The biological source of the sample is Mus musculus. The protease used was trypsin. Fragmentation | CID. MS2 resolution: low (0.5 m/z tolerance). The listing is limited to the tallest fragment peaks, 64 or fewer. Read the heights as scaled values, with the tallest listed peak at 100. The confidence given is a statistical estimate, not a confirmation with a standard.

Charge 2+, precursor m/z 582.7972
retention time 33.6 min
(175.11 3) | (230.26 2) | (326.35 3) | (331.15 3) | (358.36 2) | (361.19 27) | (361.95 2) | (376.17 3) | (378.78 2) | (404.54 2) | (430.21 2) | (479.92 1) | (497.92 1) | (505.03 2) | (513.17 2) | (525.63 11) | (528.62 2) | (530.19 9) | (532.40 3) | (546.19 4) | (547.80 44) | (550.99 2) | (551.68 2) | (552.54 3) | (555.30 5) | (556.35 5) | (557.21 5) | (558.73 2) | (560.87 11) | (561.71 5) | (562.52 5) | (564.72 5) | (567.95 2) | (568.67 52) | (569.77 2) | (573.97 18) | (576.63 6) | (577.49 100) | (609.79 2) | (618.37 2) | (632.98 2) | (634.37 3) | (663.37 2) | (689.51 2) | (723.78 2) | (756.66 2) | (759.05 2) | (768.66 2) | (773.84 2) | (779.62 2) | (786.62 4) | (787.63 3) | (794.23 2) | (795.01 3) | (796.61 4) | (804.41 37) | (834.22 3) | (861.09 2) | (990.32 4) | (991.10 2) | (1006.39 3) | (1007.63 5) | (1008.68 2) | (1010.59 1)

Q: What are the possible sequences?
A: [+229.1629]-TVGMADGER (confident)

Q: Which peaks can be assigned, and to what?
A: b6 804.41; y3 361.19; p-H2O++ 573.97; y5-NH3 530.19; b8 990.32; y8 834.22; b1 331.15; y1 175.11; b2 430.21

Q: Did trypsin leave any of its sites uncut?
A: None.